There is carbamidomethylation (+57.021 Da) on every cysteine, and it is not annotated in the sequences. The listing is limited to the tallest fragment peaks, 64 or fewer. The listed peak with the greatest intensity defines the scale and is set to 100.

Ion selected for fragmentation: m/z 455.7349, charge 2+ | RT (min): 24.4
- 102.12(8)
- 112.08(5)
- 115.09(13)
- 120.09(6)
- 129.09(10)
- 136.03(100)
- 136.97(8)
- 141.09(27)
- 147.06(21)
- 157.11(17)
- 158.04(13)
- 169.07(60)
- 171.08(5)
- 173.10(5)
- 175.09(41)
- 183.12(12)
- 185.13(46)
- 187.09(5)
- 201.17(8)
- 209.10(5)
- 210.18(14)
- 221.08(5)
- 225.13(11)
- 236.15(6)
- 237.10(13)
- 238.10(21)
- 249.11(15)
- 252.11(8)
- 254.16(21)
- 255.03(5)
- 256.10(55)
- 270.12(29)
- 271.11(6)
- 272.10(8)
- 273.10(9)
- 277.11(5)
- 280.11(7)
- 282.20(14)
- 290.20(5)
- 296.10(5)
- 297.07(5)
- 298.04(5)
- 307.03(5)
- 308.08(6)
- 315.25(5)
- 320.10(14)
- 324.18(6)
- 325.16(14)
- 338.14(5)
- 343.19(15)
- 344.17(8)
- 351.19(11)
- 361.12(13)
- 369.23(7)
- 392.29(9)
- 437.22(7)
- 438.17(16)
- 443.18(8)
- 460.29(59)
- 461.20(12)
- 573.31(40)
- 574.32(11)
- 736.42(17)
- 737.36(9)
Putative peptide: SSYIVADR
Confidence: 99%
Modified residues: none | Molecular formula: C39H63N11O14 | Monoisotopic mass: 909.4556 Da | Error: -0.4 ppm | Explained intensity: 40% | Cleavages seen: 5 of 7 | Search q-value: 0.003 | Protein match: Uncharacterized protein (CHLRE_08g368800v5, A0A2K3DH42) | Residues: 21-28 | Neutral mass: 909.455 Da | Order taken from the database: D7-R8
Explained peaks: immonium Y = 136.03; a2 = 147.06; b2-18 or y1-18 = 157.11; y1 or b2 = 175.09; y2-18 = 272.10; y2-17 = 273.10; y2 = 290.20; b3-18 = 320.10; b3 = 338.14; y3-18 = 343.19; y3 = 361.12; y4 = 460.29; y4 iso1 = 461.20; y5 = 573.31; y5 iso1 = 574.32; y6 = 736.42; y6 iso1 = 737.36

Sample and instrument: In terms of species, the sample is from Chlamydomonas reinhardtii. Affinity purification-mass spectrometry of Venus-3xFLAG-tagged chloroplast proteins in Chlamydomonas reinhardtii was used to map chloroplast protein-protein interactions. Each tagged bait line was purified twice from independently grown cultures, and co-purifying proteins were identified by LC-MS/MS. Recorded for this sample: material: cells; genotype: expressing Venus-3xFLAG-tagged chloroplast protein; treatment: anti-FLAG affinity purification; medium: TP medium, air bubbling, 150 umol photons m-2 s-1 light; extract: FLAG pull-down eluate, in-gel tryptic digest. The sample was digested using trypsin. Run on Orbitrap Fusion Lumos. Expect fragment mass errors of up to 0.5 m/z.